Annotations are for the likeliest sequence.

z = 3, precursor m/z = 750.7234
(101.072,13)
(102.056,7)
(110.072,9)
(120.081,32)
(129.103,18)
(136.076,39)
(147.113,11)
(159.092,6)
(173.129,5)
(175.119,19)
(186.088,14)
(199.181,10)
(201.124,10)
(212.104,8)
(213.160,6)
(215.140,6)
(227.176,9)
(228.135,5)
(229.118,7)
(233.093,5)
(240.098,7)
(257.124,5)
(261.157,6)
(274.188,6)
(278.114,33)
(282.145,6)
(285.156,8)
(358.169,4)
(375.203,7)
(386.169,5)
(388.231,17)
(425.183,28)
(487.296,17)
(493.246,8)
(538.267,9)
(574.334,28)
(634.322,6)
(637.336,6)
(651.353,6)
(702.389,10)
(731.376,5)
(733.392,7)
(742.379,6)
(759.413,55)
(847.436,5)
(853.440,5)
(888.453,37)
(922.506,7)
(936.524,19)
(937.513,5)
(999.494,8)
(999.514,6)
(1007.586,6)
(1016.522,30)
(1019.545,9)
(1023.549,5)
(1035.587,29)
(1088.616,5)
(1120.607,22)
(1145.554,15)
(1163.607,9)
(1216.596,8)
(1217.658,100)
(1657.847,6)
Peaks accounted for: 101.072 imm(Q); 102.056 imm(E); 120.081 imm(F); 136.076 imm(Y); 175.119 y1; 186.088 internal GQ; 199.181 internal IL-CO; 213.160 internal LV; 227.176 internal IL; 257.124 internal GQA; 274.188 y2; 278.114 b2; 285.156 internal VGQ; 375.203 internal NFI; 386.169 internal GQAE; 388.231 y3; 425.183 b3; 487.296 y4; 538.267 b4; 574.334 y5; 634.322 b5-NH3; 651.353 b5; 702.389 y6; 733.392 b6-NH3; 742.379 y7-NH3; 759.413 y7; 888.453 y8; 999.494 y9-NH3; 1016.522 y9; 1145.554 y10; 1216.596 y11
Putative peptide: YNFILVVGQAEQEGQSVNVR
Confidence in the match: secure, 99%
Competing matches: nothing close
Mods: none
Chemical formula: C99H156N28O32
Calculated mass: 2249.1440 Da
Precursor error: +1.9 ppm
Explained intensity: 58%
Bond coverage: 15 of 19
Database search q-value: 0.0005
Source protein: threonine--tRNA ligase (Tb05.28F8.150, Q57W54)
Protein positions: 750-769
Taxon: Trypanosoma brucei
Neutral mass: 2249.148 Da
Residues the ladder does not order: Y1-N2, V6-Q9

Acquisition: The sample was sourced from Trypanosoma brucei. The sample: material: cells; time: bloodstream form. Digestion enzyme: trypsin. The data come from Q Exactive. These are deconvoluted peaks, so an ion of higher charge, the precursor included, can appear at its 1+ m/z.